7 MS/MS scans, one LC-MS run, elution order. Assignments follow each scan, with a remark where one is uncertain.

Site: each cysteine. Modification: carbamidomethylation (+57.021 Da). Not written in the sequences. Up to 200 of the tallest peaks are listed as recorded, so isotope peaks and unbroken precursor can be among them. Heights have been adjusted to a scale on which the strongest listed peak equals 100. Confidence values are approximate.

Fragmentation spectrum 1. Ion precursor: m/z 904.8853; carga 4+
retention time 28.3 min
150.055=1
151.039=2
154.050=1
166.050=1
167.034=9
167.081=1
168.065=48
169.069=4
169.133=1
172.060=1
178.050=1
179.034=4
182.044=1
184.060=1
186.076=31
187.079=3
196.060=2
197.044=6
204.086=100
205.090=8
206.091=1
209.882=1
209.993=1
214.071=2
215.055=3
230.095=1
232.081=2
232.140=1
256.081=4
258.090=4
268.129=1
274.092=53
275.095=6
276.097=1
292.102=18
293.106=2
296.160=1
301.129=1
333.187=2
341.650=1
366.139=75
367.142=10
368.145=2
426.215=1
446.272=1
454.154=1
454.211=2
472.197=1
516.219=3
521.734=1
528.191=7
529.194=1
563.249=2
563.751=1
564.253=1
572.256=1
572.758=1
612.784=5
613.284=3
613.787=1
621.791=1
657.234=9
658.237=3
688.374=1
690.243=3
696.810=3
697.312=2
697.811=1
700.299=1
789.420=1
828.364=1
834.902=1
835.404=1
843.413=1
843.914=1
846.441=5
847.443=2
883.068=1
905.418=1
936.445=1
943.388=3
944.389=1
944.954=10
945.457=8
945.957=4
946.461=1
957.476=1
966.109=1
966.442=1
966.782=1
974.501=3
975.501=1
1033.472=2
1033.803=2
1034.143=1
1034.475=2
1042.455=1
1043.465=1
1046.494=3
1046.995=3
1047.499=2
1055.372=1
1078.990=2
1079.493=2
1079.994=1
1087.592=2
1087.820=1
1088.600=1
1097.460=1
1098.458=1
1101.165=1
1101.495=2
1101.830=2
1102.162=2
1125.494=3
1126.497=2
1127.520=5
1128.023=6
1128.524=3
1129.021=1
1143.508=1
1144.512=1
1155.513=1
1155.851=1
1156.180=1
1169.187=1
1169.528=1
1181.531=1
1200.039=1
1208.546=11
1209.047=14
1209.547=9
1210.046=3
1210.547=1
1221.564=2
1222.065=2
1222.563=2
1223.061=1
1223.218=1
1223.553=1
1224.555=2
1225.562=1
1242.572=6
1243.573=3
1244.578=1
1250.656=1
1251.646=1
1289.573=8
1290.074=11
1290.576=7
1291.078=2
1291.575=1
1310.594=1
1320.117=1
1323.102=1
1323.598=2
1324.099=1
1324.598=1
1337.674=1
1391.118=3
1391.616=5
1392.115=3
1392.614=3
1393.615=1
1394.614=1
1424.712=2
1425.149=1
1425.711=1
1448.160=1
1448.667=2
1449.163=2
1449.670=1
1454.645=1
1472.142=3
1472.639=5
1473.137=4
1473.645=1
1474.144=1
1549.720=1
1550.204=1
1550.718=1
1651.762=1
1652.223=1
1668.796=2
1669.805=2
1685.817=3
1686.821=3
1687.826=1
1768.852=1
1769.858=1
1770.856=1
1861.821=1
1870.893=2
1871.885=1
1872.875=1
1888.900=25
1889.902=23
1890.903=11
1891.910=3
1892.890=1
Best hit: FNSSYLQGTNQITGR, glycosylated (about 1931 Da of glycan, composition uncertain)
Estimated probability: 0.90
Observed mass: 3615.512 Da
Ion assignments: 204.086 -> HexNAc | 366.139 -> HexHexNAc | 168.065 -> HexNAc-2H2O | 186.076 -> HexNAc-H2O | 1888.900 -> Y1+ | 1889.902 -> Y1+ iso1 | 1209.047 -> Y4++ iso1 | 1208.546 -> Y4++ | 1890.903 -> Y1+ iso2 | 1290.074 -> Y5++ iso1 | 944.954 -> Y1++ | 367.142 -> HexHexNAc iso1 | 1209.547 -> Y4++ iso2 | 1289.573 -> Y5++ | 945.457 -> Y1++ iso1 | 205.090 -> HexNAc iso1 | 1290.576 -> Y5++ iso2 | 528.191 -> Hex2HexNAc | 1128.023 -> Y3++ iso1 | 1127.520 -> Y3++ | 846.441 -> y8+ | 945.957 -> Y1++ iso2 | 169.069 -> HexNAc-2H2O iso1 | 1685.817 -> Y0+ | 1686.821 -> Y0+ iso1 | 1046.494 -> Y2++ | 1128.524 -> Y3++ iso2 | 1891.910 -> Y1+ iso3 | 974.501 -> y9+ | 1046.995 -> Y2++ iso1 | 187.079 -> HexNAc-H2O iso1 | 1210.046 -> Y4++ iso3 | 333.187 -> y3+ | 1291.078 -> Y5++ iso3 | 1087.592 -> y10+ | 847.443 -> y8+ iso1 | 1424.712 -> y13+ | 1047.499 -> Y2++ iso2 | 368.145 -> HexHexNAc iso2 | 232.140 -> y2+ | 1088.600 -> y10+ iso1 | 529.194 -> Hex2HexNAc iso1 | 1250.656 -> y11+ | 1425.711 -> y13+ iso1 | 946.461 -> Y1++ iso3 | 1687.826 -> Y0+ iso2 | 688.374 -> y6+ | 975.501 -> y9+ iso1 | 843.413 -> Y0++ | 843.914 -> Y0++ iso1 | 1129.021 -> Y3++ iso3 | 206.091 -> HexNAc iso2

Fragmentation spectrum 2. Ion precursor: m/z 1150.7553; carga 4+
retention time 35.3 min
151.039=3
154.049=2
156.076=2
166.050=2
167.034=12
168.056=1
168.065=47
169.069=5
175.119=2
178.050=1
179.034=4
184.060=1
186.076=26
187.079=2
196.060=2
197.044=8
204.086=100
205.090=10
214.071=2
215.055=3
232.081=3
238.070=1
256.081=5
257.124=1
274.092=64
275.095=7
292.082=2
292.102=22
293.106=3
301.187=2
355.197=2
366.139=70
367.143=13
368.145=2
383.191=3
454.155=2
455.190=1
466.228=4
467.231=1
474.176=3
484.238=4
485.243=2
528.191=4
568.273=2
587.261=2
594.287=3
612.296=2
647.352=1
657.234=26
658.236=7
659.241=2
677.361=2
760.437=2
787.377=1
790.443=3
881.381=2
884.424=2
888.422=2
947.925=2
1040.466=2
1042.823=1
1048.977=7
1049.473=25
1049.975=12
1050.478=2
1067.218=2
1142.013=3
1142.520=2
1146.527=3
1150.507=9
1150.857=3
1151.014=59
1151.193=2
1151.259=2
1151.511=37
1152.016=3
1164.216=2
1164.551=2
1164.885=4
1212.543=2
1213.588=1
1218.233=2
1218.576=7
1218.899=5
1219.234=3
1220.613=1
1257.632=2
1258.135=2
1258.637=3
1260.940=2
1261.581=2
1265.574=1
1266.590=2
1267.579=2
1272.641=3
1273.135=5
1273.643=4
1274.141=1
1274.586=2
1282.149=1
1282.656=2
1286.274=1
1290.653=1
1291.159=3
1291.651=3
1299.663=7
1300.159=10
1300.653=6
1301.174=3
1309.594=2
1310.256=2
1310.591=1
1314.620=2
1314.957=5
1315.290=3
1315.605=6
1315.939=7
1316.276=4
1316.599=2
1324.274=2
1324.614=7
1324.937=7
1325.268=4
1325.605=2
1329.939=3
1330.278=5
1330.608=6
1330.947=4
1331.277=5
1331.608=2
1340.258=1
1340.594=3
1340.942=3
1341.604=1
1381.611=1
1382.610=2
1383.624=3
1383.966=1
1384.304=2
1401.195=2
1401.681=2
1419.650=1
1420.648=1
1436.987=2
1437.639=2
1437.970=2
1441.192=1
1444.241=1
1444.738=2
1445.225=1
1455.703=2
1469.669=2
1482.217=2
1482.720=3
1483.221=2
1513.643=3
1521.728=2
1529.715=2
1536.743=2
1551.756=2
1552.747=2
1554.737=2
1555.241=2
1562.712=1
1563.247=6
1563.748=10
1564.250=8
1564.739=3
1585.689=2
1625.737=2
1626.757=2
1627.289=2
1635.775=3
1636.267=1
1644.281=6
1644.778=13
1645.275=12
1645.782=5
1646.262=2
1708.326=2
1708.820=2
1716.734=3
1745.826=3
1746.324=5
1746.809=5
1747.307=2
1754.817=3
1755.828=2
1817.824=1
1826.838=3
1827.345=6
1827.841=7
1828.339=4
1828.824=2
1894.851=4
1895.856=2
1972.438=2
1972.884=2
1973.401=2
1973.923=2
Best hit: LNAAKALPQPQNVTSLLGCTH carrying about 2367 Da of N-glycan of unsettled composition
Estimated probability: 0.90
Observed mass: 4598.992 Da
Ion assignments: 204.086 -> HexNAc | 366.139 -> HexHexNAc | 274.092 -> NeuAc-H2O | 168.065 -> HexNAc-2H2O | 186.076 -> HexNAc-H2O | 657.234 -> HexHexNAcNeuAc | 292.102 -> NeuAc | 367.143 -> HexHexNAc iso1 | 205.090 -> HexNAc iso1 | 1563.748 -> Y5++ iso1 | 1564.250 -> Y5++ iso2 | 658.236 -> HexHexNAcNeuAc iso1 | 275.095 -> NeuAc-H2O iso1 | 1563.247 -> Y5++ | 169.069 -> HexNAc-2H2O iso1 | 528.191 -> Hex2HexNAc | 1482.720 -> Y4++ iso1 | 293.106 -> NeuAc iso1 | 474.176 -> y4+ | 1564.739 -> Y5++ iso3 | 1483.221 -> Y4++ iso2 | 156.076 -> y1+ | 1482.217 -> Y4++ | 888.422 -> y8+ | 187.079 -> HexNAc-H2O iso1 | 1551.756 -> y14+ | 1401.195 -> Y3++ | 659.241 -> HexHexNAcNeuAc iso2 | 587.261 -> y5+ | 368.145 -> HexHexNAc iso2 | 1552.747 -> y14+ iso1 | 257.124 -> y2+ | 787.377 -> y7+

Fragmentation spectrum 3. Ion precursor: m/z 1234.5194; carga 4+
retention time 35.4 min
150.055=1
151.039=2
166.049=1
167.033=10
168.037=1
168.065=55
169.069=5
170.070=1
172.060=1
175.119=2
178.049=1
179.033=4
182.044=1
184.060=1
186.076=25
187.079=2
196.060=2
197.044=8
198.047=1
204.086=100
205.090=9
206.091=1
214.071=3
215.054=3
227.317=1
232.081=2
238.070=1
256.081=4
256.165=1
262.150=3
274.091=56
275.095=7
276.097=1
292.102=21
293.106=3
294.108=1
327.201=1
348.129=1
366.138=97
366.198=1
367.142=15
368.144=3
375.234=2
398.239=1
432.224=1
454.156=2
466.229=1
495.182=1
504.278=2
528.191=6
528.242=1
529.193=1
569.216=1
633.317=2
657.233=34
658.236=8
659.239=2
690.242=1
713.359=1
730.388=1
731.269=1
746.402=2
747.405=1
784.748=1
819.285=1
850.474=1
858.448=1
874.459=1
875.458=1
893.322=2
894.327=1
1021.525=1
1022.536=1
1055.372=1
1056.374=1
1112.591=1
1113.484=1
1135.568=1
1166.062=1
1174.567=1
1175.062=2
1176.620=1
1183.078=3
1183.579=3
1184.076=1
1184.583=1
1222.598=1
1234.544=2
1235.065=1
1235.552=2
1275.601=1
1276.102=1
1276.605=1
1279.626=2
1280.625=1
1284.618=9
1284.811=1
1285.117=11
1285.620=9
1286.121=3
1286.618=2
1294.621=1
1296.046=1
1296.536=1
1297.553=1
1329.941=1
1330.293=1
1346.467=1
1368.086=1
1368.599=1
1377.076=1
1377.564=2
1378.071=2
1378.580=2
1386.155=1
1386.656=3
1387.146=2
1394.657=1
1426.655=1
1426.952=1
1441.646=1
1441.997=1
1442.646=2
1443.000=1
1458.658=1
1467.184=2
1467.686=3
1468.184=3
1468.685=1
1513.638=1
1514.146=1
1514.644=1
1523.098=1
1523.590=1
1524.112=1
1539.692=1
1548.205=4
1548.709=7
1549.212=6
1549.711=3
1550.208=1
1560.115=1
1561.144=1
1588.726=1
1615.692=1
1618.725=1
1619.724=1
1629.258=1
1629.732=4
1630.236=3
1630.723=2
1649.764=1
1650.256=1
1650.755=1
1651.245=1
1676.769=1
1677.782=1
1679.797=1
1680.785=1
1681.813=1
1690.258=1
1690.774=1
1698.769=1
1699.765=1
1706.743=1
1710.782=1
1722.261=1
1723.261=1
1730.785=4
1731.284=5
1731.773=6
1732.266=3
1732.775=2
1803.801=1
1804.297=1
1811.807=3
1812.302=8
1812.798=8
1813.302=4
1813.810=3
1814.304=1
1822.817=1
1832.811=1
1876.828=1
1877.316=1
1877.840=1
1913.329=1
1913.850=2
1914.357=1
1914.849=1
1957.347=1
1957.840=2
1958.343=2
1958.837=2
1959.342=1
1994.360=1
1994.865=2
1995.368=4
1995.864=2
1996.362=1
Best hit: AALAAFNAQNN[+2569.9046]GSNFQLEEISR
Estimated probability: 0.90
Chemical formula: C199H316N38O106
Calculated monoisotopic mass: 4934.0505 Da
Backbone bonds with an ion: 13 of 21
Observed mass: 4934.048 Da
Residues the ladder does not order: A1-L3, A5-N11
Ion assignments: 204.086 -> HexNAc | 366.138 -> HexHexNAc | 274.091 -> NeuAc-H2O | 168.065 -> HexNAc-2H2O | 657.233 -> HexHexNAcNeuAc | 186.076 -> HexNAc-H2O | 292.102 -> NeuAc | 367.142 -> HexHexNAc iso1 | 1285.117 -> Y1++ iso1 | 1284.618 -> Y1++ | 1285.620 -> Y1++ iso2 | 205.090 -> HexNAc iso1 | 658.236 -> HexHexNAcNeuAc iso1 | 1548.709 -> Y4++ iso1 | 275.095 -> NeuAc-H2O iso1 | 528.191 -> Hex2HexNAc | 1549.212 -> Y4++ iso2 | 169.069 -> HexNAc-2H2O iso1 | 1548.205 -> Y4++ | 1467.686 -> Y3++ iso1 | 1386.656 -> Y2++ iso1 | 1286.121 -> Y1++ iso3 | 1549.711 -> Y4++ iso3 | 262.150 -> y2+ | 1468.184 -> Y3++ iso2 | 368.144 -> HexHexNAc iso2 | 1183.579 -> Y0++ iso1 | 293.106 -> NeuAc iso1 | 1183.078 -> Y0++ | 504.278 -> y4+ | 1467.184 -> Y3++ | 659.239 -> HexHexNAcNeuAc iso2 | 746.402 -> y6+ | 187.079 -> HexNAc-H2O iso1 | 633.317 -> y5+ | 1279.626 -> y11+ | 375.234 -> y3+ | 175.119 -> y1+ | 1387.146 -> Y2++ iso2 | 874.459 -> y7+ | 1021.525 -> y8+ | 1135.568 -> y9+ | 529.193 -> Hex2HexNAc iso1 | 1386.155 -> Y2++ | 327.201 -> b4+ | 206.091 -> HexNAc iso2 | 256.165 -> b3+ | 276.097 -> NeuAc-H2O iso2 | 1468.685 -> Y3++ iso3 | 1280.625 -> y11+ iso1 | 1222.598 -> y10+ | 1184.076 -> Y0++ iso2 | 747.405 -> y6+ iso1 | 875.458 -> y7+ iso1 | 1022.536 -> y8+ iso1 | 1184.583 -> Y0++ iso3 | 294.108 -> NeuAc iso2 | 170.070 -> HexNAc-2H2O iso2

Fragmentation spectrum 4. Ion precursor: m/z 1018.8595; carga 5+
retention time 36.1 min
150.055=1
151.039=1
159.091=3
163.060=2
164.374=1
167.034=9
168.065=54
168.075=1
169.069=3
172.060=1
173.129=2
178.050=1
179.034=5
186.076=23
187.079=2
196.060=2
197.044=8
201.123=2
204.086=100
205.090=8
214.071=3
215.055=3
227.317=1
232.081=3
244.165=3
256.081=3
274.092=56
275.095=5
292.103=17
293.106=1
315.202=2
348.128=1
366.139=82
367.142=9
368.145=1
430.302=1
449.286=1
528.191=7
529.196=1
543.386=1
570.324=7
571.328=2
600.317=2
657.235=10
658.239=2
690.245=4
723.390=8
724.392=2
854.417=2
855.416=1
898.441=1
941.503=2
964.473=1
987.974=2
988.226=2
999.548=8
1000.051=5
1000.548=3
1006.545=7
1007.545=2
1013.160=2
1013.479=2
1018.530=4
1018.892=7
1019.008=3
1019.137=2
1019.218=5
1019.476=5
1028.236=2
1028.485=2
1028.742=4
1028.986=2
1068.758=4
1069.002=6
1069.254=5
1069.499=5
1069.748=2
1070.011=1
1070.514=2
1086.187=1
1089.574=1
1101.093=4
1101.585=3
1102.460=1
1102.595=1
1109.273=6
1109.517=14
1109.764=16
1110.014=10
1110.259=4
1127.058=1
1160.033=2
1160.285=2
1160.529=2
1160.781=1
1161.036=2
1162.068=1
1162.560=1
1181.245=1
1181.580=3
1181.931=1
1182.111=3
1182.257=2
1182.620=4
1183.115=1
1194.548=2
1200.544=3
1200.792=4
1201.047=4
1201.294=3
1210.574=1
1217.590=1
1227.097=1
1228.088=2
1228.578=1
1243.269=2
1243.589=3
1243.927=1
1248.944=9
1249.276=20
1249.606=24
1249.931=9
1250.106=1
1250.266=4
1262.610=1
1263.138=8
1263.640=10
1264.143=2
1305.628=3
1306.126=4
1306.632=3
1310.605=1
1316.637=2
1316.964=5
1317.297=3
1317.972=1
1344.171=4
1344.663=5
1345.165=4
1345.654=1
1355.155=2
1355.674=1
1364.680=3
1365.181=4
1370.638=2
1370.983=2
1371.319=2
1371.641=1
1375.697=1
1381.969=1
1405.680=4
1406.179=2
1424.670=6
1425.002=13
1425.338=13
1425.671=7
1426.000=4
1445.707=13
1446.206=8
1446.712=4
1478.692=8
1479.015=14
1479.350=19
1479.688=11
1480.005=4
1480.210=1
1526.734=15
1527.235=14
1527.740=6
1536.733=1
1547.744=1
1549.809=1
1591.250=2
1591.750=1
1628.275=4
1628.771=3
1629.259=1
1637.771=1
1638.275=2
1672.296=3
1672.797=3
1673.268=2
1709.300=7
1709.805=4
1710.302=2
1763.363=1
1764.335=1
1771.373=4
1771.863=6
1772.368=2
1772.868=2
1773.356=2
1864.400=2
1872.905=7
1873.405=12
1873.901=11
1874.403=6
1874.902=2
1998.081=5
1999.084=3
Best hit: SLGNVN[+1548.5448]FTVSAEALESQELCGTEVPSVPEHGRK
Estimated probability: 0.90
Chemical formula: C209H337N47O97S
Calculated monoisotopic mass: 5089.2603 Da
Backbone bonds with an ion: 7 of 32
Observed mass: 5089.261 Da
Residues the ladder does not order: S1-L2, G3-F7, S10-E12, A13-V24, P25-V27, P28-K33
Ion assignments: 204.086 -> HexNAc | 366.139 -> HexHexNAc | 274.092 -> NeuAc-H2O | 168.065 -> HexNAc-2H2O | 1249.606 -> Y1+++ iso2 | 186.076 -> HexNAc-H2O | 1249.276 -> Y1+++ iso1 | 1479.350 -> Y5+++ iso2 | 292.103 -> NeuAc | 1109.764 -> Y5++++ iso2 | 1479.015 -> Y5+++ iso1 | 1109.517 -> Y5++++ iso1 | 1425.002 -> Y4+++ iso1 | 1425.338 -> Y4+++ iso2 | 1873.405 -> Y1++ iso1 | 1479.688 -> Y5+++ iso3 | 1873.901 -> Y1++ iso2 | 1110.014 -> Y5++++ iso3 | 657.235 -> HexHexNAcNeuAc | 1249.931 -> Y1+++ iso3 | 1248.944 -> Y1+++ | 367.142 -> HexHexNAc iso1 | 1478.692 -> Y5+++ | 723.390 -> y6+ | 205.090 -> HexNAc iso1 | 1425.671 -> Y4+++ iso3 | 1872.905 -> Y1++ | 528.191 -> Hex2HexNAc | 1006.545 -> y9+ | 1424.670 -> Y4+++ | 1069.002 -> Y4++++ iso1 | 1109.273 -> Y5++++ | 1874.403 -> Y1++ iso3 | 1771.863 -> Y0++ iso1 | 275.095 -> NeuAc-H2O iso1 | 1069.254 -> Y4++++ iso2 | 1069.499 -> Y4++++ iso3 | 1316.964 -> Y2+++ iso1 | 1028.742 -> Y3++++ iso2 | 1306.126 -> y24++ iso1 | 1068.758 -> Y4++++ | 1771.373 -> Y0++ | 1405.680 -> y26++ | 1317.297 -> Y2+++ iso2 | 169.069 -> HexNAc-2H2O iso1 | 1306.632 -> y24++ iso2 | 1305.628 -> y24++ | 1181.580 -> Y0+++ iso1 | 1007.545 -> y9+ iso1 | 1371.319 -> Y3+++ iso2 | 1028.485 -> Y3++++ iso1 | 201.123 -> b2+ | 1370.638 -> Y3+++ | 1772.368 -> Y0++ iso2 | 1772.868 -> Y0++ iso3 | 1406.179 -> y26++ iso1 | 187.079 -> HexNAc-H2O iso1 | 173.129 -> a2+ | 1028.986 -> Y3++++ iso3 | 1316.637 -> Y2+++ | 1370.983 -> Y3+++ iso1 | 1355.155 -> y25++ | 724.392 -> y6+ iso1 | 658.239 -> HexHexNAcNeuAc iso1 | 1028.236 -> Y3++++ | 368.145 -> HexHexNAc iso2 | 529.196 -> Hex2HexNAc iso1 | 293.106 -> NeuAc iso1 | 1181.245 -> Y0+++ | 1162.068 -> y21++ | 1217.590 -> y22-H2O++ | 1162.560 -> y21++ iso1

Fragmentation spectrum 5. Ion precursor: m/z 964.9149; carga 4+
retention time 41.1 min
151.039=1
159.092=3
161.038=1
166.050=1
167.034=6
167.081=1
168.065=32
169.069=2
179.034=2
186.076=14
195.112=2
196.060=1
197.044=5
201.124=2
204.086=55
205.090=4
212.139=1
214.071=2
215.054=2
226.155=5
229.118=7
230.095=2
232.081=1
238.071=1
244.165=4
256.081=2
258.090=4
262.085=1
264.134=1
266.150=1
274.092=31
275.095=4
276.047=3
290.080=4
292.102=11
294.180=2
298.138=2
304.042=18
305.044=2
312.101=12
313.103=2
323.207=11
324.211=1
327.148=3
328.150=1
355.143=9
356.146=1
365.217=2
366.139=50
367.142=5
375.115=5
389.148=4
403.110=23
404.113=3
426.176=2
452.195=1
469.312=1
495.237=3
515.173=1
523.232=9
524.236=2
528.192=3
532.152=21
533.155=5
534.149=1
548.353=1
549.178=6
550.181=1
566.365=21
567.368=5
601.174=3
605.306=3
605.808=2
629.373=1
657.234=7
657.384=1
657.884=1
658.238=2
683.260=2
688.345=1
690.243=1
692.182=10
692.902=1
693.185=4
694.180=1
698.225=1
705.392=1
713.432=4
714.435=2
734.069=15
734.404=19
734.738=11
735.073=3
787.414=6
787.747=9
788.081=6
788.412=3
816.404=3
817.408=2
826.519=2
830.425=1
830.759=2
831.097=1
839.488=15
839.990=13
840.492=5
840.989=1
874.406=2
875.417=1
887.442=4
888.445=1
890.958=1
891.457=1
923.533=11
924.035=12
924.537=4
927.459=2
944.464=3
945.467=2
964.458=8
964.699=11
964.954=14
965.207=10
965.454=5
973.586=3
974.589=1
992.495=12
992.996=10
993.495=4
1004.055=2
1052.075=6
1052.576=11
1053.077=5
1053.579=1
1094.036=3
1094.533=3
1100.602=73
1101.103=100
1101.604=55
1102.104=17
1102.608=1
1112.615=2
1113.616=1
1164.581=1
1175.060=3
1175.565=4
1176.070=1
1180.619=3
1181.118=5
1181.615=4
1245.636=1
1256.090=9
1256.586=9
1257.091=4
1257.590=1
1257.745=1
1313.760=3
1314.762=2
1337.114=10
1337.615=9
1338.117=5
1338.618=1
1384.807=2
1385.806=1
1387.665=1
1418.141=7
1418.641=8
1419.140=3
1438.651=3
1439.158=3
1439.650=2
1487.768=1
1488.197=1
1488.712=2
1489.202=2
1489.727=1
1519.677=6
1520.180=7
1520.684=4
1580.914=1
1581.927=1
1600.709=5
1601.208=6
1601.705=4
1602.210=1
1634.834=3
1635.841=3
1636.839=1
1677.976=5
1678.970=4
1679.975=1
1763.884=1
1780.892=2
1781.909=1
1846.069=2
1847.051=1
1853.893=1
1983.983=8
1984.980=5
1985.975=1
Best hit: unassigned
Observed mass: 3855.630 Da

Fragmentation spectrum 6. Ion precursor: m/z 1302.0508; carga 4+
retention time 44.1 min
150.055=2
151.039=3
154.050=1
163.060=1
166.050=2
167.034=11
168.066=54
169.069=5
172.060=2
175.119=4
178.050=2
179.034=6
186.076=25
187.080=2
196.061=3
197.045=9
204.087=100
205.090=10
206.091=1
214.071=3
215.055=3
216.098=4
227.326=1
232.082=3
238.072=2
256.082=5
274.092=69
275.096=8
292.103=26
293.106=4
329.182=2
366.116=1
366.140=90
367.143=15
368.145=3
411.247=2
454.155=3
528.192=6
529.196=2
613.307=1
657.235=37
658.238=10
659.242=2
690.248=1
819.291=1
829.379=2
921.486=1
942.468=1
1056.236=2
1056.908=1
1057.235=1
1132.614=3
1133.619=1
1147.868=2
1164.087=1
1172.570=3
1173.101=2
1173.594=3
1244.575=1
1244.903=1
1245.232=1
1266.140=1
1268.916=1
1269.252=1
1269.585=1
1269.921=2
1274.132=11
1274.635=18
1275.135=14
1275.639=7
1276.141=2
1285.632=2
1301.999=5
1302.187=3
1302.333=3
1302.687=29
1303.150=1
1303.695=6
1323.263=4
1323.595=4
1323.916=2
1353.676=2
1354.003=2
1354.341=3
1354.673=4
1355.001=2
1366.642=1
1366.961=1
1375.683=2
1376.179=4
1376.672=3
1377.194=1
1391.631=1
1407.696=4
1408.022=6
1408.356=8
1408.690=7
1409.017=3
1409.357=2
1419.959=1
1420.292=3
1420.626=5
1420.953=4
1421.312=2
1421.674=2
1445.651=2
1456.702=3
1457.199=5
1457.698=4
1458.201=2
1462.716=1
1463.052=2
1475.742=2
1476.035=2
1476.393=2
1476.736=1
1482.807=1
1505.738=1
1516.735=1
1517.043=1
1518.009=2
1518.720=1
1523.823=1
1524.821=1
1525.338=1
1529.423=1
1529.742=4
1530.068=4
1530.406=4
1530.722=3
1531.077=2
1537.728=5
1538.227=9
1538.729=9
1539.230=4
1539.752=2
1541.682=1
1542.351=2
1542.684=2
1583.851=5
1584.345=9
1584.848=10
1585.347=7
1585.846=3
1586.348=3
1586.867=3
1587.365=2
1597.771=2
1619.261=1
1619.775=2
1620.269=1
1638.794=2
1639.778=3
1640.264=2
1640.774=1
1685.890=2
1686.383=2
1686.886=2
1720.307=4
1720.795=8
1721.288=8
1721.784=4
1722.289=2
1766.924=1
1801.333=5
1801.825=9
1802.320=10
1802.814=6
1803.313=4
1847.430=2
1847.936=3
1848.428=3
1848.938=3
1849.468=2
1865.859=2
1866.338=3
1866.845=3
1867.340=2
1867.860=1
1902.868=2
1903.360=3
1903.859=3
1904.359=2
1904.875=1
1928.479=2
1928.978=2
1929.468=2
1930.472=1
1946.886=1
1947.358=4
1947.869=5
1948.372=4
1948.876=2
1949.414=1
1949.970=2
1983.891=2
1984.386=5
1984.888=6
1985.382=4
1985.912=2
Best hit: SQILEGLGFN[+2861.0001]LTELSESDVHR
Estimated probability: 0.90
Chemical formula: C210H338N36O115
Calculated monoisotopic mass: 5204.1707 Da
Backbone bonds with an ion: 8 of 20
Observed mass: 5204.174 Da
Residues the ladder does not order: S1-Q2, L4-N10, L11-E13, S15-E16, S17-D18, V19-H20
Ion assignments: 204.087 -> HexNAc | 366.140 -> HexHexNAc | 274.092 -> NeuAc-H2O | 168.066 -> HexNAc-2H2O | 657.235 -> HexHexNAcNeuAc | 292.103 -> NeuAc | 186.076 -> HexNAc-H2O | 1274.635 -> Y1++ iso1 | 367.143 -> HexHexNAc iso1 | 1275.135 -> Y1++ iso2 | 1274.132 -> Y1++ | 205.090 -> HexNAc iso1 | 658.238 -> HexHexNAcNeuAc iso1 | 1538.227 -> Y4++ iso1 | 1538.729 -> Y4++ iso2 | 275.096 -> NeuAc-H2O iso1 | 1275.639 -> Y1++ iso3 | 528.192 -> Hex2HexNAc | 169.069 -> HexNAc-2H2O iso1 | 1537.728 -> Y4++ | 1457.199 -> Y3++ iso1 | 1376.179 -> Y2++ iso1 | 1457.698 -> Y3++ iso2 | 1539.230 -> Y4++ iso3 | 216.098 -> b2+ | 293.106 -> NeuAc iso1 | 175.119 -> y1+ | 1456.702 -> Y3++ | 368.145 -> HexHexNAc iso2 | 1376.672 -> Y2++ iso2 | 659.242 -> HexHexNAcNeuAc iso2 | 329.182 -> b3+ | 1458.201 -> Y3++ iso3 | 829.379 -> y7+ | 187.080 -> HexNAc-H2O iso1 | 1285.632 -> y11+ | 411.247 -> y3+ | 1375.683 -> Y2++ | 529.196 -> Hex2HexNAc iso1 | 942.468 -> y8+ | 206.091 -> HexNAc iso2 | 613.307 -> y5+

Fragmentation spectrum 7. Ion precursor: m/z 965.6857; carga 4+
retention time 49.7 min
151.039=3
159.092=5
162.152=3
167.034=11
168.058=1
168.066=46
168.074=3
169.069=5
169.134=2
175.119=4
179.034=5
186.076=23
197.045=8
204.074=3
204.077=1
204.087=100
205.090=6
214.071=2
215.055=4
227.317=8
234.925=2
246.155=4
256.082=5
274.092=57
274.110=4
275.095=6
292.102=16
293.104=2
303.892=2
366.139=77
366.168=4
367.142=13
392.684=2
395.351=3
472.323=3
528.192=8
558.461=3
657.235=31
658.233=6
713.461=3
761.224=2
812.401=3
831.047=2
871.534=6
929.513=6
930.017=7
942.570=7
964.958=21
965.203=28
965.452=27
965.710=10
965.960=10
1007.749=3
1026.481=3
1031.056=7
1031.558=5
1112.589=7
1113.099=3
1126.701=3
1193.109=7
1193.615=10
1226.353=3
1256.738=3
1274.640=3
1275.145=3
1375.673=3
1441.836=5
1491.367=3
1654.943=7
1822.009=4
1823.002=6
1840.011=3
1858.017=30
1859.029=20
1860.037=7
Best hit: N[+2204.7724]VSVEALASALQLLAR
Estimated probability: 0.90
Chemical formula: C156H263N27O84
Calculated monoisotopic mass: 3858.7138 Da
Backbone bonds with an ion: 8 of 15
Observed mass: 3858.714 Da
Residues the ladder does not order: N1-V2, S3-E5, A6-L7, S9-A10, L11-Q12
Ion assignments: 204.087 -> HexNAc | 366.139 -> HexHexNAc | 274.092 -> NeuAc-H2O | 168.066 -> HexNAc-2H2O | 657.235 -> HexHexNAcNeuAc | 1858.017 -> Y1+ | 186.076 -> HexNAc-H2O | 1859.029 -> Y1+ iso1 | 292.102 -> NeuAc | 367.142 -> HexHexNAc iso1 | 1193.615 -> Y4++ iso1 | 528.192 -> Hex2HexNAc | 942.570 -> y9+ | 1860.037 -> Y1+ iso2 | 1193.109 -> Y4++ | 1031.056 -> Y2++ | 930.017 -> Y1++ iso1 | 1654.943 -> Y0+ | 275.095 -> NeuAc-H2O iso1 | 871.534 -> y8+ | 929.513 -> Y1++ | 205.090 -> HexNAc iso1 | 658.233 -> HexHexNAcNeuAc iso1 | 1441.836 -> y14+ | 1031.558 -> Y2++ iso1 | 169.069 -> HexNAc-2H2O iso1 | 246.155 -> y2+ | 175.119 -> y1+ | 1126.701 -> y11+ | 472.323 -> y4+ | 713.461 -> y6+ | 293.104 -> NeuAc iso1

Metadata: Recorded for this sample: material: plasma. The proteins had been digested by trypsin. Spectra were acquired by HCD fragmentation.